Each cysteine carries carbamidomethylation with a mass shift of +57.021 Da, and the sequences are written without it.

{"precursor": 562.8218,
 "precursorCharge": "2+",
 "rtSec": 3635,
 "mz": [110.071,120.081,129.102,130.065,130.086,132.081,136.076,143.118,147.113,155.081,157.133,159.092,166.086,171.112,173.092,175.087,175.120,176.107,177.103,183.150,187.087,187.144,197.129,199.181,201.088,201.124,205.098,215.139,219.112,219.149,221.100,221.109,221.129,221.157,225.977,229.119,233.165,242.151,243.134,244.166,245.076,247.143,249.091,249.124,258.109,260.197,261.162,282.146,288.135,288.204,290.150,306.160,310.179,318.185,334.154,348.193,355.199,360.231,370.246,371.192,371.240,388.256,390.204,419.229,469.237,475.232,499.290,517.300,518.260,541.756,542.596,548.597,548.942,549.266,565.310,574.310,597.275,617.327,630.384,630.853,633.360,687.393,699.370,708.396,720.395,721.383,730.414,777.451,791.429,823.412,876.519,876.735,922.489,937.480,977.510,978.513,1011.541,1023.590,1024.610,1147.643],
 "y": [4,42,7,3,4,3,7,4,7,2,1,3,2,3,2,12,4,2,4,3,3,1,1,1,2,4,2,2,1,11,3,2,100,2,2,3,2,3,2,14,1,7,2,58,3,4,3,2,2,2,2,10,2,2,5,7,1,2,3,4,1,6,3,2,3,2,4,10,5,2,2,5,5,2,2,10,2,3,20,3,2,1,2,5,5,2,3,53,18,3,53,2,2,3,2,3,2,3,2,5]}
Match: TFVFLEQLK
Match confidence: near certain
Mods: none
Molecular formula: C55H85N11O14
Monoisotopic mass: 1123.6277 Da
Mass error: +1.2 ppm
Bonds covered: 8 of 8
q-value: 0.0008
Measured neutral mass: 1123.629 Da
Fragment assignments: 120.081 (Imm-F) | 129.102 (y1-18) | 130.086 (y1-17) | 147.113 (y1) | 215.139 (internal-LE-28) | 219.149 (internal-FV-28) | 221.129 (a2) | 233.165 (internal-FL-28) | 242.151 (internal-QL) | 243.134 (internal-LE) | 247.143 (internal-FV) | 249.124 (b2) | 258.109 (internal-EQ) | 260.197 (y2) | 261.162 (internal-FL) | 348.193 (b3) | 360.231 (internal-VFL) | 370.246 (y3-18) | 371.192 (internal-LEQ) | 388.256 (y3) | 390.204 (internal-FLE) | 499.290 (y4-18) | 517.300 (y4) | 518.260 (internal-FLEQ) | 630.384 (y5) | 777.451 (y6) | 876.519 (y7) | 1023.590 (y8)

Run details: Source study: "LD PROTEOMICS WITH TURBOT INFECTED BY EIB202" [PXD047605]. This sample is of Scophthalmus maximus origin. Protein digestion was performed with trypsin. Spectra from Q Exactive HF, fragmentation method HCD.